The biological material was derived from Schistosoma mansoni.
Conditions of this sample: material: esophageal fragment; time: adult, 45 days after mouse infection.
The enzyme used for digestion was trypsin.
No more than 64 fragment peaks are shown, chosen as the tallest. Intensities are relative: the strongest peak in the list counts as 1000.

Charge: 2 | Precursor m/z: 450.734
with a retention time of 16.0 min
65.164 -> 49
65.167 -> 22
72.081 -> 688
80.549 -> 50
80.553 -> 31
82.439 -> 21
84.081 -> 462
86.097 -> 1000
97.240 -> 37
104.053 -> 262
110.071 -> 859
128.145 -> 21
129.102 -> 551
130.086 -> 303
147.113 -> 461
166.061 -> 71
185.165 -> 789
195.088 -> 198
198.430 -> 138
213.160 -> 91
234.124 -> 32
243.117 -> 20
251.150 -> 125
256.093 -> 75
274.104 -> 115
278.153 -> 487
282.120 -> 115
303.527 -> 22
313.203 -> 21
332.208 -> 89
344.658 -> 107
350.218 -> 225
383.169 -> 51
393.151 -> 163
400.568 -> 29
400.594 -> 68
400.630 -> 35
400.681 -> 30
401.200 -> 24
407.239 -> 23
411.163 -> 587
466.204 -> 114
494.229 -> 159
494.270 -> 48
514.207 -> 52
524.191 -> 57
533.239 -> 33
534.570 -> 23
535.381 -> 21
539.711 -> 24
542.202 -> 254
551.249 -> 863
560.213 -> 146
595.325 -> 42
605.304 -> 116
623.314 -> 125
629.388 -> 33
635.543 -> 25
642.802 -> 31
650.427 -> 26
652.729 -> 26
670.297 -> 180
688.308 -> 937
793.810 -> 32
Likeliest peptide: VIHGSEMK
Reliability: near certain, 99%
Other possibilities: none found
Mods: none
Monoisotopic mass: 899.4535 Da
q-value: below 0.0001
Order taken from the database: none
What each peak is: Imm-L/I = 86.097; y6 = 688.308; y5 = 551.249; Imm-H = 110.071; a2 = 185.165; Imm-V = 72.081; internal-HGSE = 411.163; y1-H2O = 129.102; y2 = 278.153; Imm-K-NH3 = 84.081; y1 = 147.113; y1-NH3 = 130.086; Imm-M = 104.053; b3 = 350.218; internal-HG = 195.088; y6-H2O = 670.297; y4 = 494.229; b6 = 623.314; internal-IH = 251.150; b6-H2O = 605.304; internal-GSE = 274.104; internal-HGS = 282.120; y6 2+ = 344.658; b2 = 213.160; b3-H2O = 332.208; internal-GSE-H2O = 256.093; b5 = 494.270; y5-H2O = 533.239; y7 2+ = 401.200; b4 = 407.239